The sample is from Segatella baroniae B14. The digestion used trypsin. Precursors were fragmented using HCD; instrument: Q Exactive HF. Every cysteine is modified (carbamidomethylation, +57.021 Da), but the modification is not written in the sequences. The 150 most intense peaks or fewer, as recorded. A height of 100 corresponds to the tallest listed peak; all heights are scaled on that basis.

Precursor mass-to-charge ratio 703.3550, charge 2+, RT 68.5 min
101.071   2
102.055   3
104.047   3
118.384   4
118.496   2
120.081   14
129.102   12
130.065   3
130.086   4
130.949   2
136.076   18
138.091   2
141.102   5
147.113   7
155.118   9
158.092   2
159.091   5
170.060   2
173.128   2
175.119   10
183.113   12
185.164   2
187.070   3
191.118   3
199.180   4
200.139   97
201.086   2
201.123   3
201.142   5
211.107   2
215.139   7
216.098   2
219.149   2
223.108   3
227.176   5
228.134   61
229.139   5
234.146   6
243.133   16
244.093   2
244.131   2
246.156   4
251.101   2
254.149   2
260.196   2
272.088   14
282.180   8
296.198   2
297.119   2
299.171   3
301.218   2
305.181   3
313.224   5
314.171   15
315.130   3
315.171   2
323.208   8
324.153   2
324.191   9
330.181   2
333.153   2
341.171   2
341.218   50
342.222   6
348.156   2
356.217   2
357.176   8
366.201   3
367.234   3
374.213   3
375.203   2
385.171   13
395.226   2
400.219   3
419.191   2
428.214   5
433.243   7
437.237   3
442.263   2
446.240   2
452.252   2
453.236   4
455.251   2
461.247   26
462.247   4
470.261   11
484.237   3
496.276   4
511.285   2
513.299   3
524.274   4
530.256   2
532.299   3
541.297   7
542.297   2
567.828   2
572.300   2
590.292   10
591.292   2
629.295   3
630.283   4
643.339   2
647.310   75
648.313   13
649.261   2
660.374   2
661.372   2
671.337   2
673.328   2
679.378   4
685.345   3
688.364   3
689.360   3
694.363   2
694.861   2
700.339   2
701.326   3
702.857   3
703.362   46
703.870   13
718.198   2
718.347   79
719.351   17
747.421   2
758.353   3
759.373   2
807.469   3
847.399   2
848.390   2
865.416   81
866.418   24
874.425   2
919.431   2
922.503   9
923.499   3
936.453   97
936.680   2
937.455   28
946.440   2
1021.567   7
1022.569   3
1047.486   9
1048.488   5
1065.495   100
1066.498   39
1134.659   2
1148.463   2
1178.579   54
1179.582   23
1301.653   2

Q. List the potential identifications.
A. NLLEAFAGESQAR, 99%

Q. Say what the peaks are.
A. 1065.495 y_10, 200.139 a_2, 936.453 y_9, 865.416 y_8, 718.347 y_7, 647.310 y_6, 228.134 b_2, 1178.579 y_11, 341.218 b_3, 1066.498 y_10 isotope, 937.455 y_9 isotope, 461.247 y_4, 866.418 y_8 isotope, 1179.582 y_11 isotope, 719.351 y_7 isotope, 243.133 int(LE), 314.171 int(LEA), 120.081 imm(F), 648.313 y_6 isotope, 470.261 b_4, 175.119 y_1, 590.292 y_5, 1047.486 y_10-H2O, 324.191 b_3-NH3, 323.208 b_3-H2O, 541.297 b_5, 215.139 int(LE-CO), 342.222 b_3 isotope, 313.224 a_3, 1048.488 y_10-H2O isotope, 201.142 a_2 isotope, 227.176 int(LL), 229.139 b_2 isotope, 199.180 int(LL-CO), 453.236 b_4-NH3, 524.274 b_5-NH3, 246.156 y_2, 630.283 y_6-NH3, 462.247 y_4 isotope, 629.295 y_6-H2O, 701.326 y_7-NH3, 688.364 b_6, 187.070 int(GE), 102.055 imm(E), 374.213 y_3, 513.299 a_5, 158.092 y_1-NH3, 101.071 imm(Q), 671.337 b_6-NH3, 919.431 y_9-NH3, 700.339 y_7-H2O, 442.263 a_4, 848.390 y_8-NH3, 211.107 b_2-NH3, 315.171 int(LEA) isotope, 201.086 int(EA), 356.217 int(LLE), 419.191 int(EAFA), 348.156 int(EAF), 216.098 int(SQ), 591.292 y_5 isotope, 660.374 a_6, 452.252 b_4-H2O, 542.297 b_5 isotope, 847.399 y_8-H2O

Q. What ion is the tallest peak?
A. The peak at m/z 1065.495 is the ion y_10, which here means the last 10 residues (EAFAGESQAR), charge 1+.